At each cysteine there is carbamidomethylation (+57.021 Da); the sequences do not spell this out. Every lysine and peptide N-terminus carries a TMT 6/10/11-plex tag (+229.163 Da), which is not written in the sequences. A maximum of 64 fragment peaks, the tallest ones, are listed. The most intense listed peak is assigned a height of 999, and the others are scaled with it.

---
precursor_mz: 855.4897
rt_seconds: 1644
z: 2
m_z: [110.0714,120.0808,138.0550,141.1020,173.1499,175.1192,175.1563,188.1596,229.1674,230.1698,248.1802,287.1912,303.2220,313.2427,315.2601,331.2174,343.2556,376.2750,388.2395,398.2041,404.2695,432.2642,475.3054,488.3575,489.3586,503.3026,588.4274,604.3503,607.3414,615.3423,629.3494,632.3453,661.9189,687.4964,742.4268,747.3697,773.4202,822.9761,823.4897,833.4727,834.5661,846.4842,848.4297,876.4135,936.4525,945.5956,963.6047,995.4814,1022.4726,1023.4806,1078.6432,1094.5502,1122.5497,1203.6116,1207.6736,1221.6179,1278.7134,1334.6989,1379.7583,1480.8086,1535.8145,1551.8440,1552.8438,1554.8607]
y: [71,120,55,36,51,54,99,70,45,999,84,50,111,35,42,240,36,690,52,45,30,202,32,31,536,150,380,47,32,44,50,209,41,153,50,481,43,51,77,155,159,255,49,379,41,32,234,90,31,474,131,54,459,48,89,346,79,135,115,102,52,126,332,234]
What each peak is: imm. F 120.0808, whole tag 230.1698, a1+ 303.2220, b1+ 331.2174, y1+ 376.2750, a2+ 404.2695, b2+ 432.2642, a3+ 475.3054, y2+ 489.3586, b3+ 503.3026, y3+ 588.4274, a4+ 604.3503, b4+ 632.3453, y4+ 687.4964, b5+ 747.3697, y5+ 834.5661, p-H2O++ 846.4842, b6+ 876.4135, y6-H2O+ 945.5956, y6+ 963.6047, a7+ 995.4814, b7+ 1023.4806, a8+ 1094.5502, b8+ 1122.5497, b9-H2O+ 1203.6116, y8+ 1207.6736, b9+ 1221.6179, y9+ 1278.7134, b10+ 1334.6989, y10+ 1379.7583
Assignment: TTAEN[Deamidated]EFVVLK (very high, 99%)
Modifications: deamidation on N5
Monoisotopic mass: 1708.9653 Da
Matched intensity: 75%
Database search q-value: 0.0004
Precursor neutral mass: 1708.965 Da
Order not shown by the fragments: none

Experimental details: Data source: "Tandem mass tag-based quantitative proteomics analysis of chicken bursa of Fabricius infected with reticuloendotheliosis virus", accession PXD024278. The origin of the sample is Gallus gallus. The sample: strain: specific-pathogen-free chicken; material: bursa of Fabricius; fraction: 5. Digested with trypsin. Instrument: Q Exactive Plus (fragmentation by HCD).